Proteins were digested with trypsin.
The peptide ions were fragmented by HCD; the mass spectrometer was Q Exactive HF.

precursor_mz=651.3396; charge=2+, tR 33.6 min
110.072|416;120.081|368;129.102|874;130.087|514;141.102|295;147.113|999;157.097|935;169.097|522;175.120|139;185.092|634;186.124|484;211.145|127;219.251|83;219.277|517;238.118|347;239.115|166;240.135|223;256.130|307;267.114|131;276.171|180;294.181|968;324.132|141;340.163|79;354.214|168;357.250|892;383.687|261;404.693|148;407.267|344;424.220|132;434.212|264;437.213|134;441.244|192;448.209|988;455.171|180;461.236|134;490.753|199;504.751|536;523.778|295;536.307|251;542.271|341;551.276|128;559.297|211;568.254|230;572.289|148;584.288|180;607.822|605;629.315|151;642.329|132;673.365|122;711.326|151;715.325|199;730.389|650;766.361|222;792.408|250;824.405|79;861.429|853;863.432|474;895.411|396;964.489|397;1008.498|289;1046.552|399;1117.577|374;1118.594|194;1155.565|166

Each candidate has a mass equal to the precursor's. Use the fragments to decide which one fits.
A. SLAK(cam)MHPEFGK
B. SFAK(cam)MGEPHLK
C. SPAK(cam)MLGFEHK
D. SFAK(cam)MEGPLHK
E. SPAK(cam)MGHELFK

The answer is E.

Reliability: very likely, 90%
Fragment matches:
* 110.07 = imm H
* 120.08 = imm F
* 129.10 = y(1)-H2O+
* 130.09 = y(1)-NH3+
* 141.10 = internal-PA-CO
* 147.11 = y(1)+
* 157.10 = a(2)+
* 169.10 = internal-PA
* 185.09 = b(2)+
* 238.12 = b(3)-H2O+
* 256.13 = b(3)+
* 276.17 = y(2)-H2O+
* 294.18 = y(2)+
* 324.13 = internal-GHE
* 354.21 = internal-PAK(cam)
* 383.69 = b(7)++
* 407.27 = y(3)+
* 424.22 = b(4)-NH3+
* 437.21 = internal-GHEL
* 441.24 = b(4)+
* 448.21 = b(8)++
* 455.17 = internal-MGHE
* 504.75 = b(9)++
* 523.78 = y(8)++
* 536.31 = y(4)+
* 559.30 = y(9)++
* 572.29 = b(5)+
* 607.82 = y(10)++
* 629.32 = b(6)+
* 642.33 = precursor-H2O++
* 673.37 = y(5)+
* 730.39 = y(6)+
* 766.36 = b(7)+
* 861.43 = y(7)+
* 895.41 = b(8)+
* 1008.50 = b(9)+
* 1046.55 = y(8)+
* 1117.58 = y(9)+
* 1155.57 = b(10)+